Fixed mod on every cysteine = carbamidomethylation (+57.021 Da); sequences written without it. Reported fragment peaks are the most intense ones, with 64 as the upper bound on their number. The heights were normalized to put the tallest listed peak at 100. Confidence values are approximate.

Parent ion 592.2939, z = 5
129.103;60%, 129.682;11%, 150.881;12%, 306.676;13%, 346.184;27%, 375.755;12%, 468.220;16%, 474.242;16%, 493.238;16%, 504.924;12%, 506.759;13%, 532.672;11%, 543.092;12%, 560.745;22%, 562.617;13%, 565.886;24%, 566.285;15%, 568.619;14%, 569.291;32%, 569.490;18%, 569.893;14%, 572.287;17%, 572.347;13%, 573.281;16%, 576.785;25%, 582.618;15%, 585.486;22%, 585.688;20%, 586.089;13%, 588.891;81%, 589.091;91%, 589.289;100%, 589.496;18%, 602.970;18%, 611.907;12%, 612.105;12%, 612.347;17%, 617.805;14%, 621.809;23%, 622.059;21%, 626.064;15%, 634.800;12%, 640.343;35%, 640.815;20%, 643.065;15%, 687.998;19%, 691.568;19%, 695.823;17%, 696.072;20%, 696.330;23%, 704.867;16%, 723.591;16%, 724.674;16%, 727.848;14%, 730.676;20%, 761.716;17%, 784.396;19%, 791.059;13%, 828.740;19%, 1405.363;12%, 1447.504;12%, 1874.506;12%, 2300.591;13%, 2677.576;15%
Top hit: DTRGPIKEDNQHSAKQPRSHSNQGGGR (0.90)
Chemical formula: C118H193N47O43 | Precursor error: -1.0 ppm | Matched intensity: 44% | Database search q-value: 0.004 | Protein: Protein PRRC2C-like (LOC113493000, A0A7E5VE28) | Protein positions: 1308-1334 | Cleavage: one end was not made by the enzyme | Order not shown by the fragments: T2-I6, E8-D9, N10-Q11, S13-A14, P17-H20, S21-N22, G24-R27
Ion assignments:
- y4, 346.18
- y5 +Q, 474.24
- y11^2, 576.79
- y12^2 +Q, 640.82
- y13^2 +K, 704.87
- y16^3 +HSA, 568.62
- y20^3, 730.68
- y26^5, 569.29
- b6, 640.34
- b9^2 +KED, 506.76
- b12^2 +NQH, 696.33
- b20^3, 761.72
- b22^3 +SN, 828.74
- a6, 612.35
- p-NH3^5, 588.89
- y26^5+i, 569.49
- p-NH3^5+i, 589.09
- p-NH3^5+2i, 589.29

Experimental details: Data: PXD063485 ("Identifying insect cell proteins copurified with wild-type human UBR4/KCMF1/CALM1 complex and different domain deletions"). Sample species: Trichoplusia ni. Experimental condition: strain: High Five cells; material: purified recombinant human UBR4/KCMF1/CALM1 complex with copurified insect proteins; extract: HisTrap affinity and size-exclusion purification. Digestion enzyme: Asp-N. Mass spectrometer: Orbitrap Exploris 480. Fragmentation method: HCD.